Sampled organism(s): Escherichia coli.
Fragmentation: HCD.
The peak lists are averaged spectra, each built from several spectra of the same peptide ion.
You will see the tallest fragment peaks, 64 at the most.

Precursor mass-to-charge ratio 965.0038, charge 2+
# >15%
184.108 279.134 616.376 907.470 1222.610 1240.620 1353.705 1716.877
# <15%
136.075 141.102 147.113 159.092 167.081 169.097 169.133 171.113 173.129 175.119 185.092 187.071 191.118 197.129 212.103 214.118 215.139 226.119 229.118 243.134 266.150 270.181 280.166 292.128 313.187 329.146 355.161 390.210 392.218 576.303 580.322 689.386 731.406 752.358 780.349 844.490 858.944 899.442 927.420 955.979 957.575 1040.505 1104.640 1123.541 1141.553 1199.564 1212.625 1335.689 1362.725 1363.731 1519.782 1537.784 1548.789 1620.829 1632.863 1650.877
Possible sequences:
* IDDAEVHFLTVIPSLPY (firm, 99%)
Theoretical neutral mass: 1927.9931 Da; Explained intensity: 50%; Stretches of unproven order: I1-D2, D3-H7, P13-S14, P16-Y17
Peak assignments: y2 = 279.13, y3 = 392.22, y5 = 576.30, y6 = 689.39, b2 = 229.12, b7 = 780.35, b8 = 927.42, b9 = 1040.51, b10 = 1141.55, b11 = 1240.62, b12 = 1353.71, b14 = 1537.78, b15 = 1650.88, b10-18 = 1123.54, b11-18 = 1222.61, b12-18 = 1335.69, b14-18 = 1519.78, b15-18 = 1632.86, a7 = 752.36, a11 = 1212.63, internal PS-18 = 167.08, internal PS = 185.09, internal DA = 187.07, internal LT-18 = 197.13, internal LT = 215.14, immonium Y = 136.08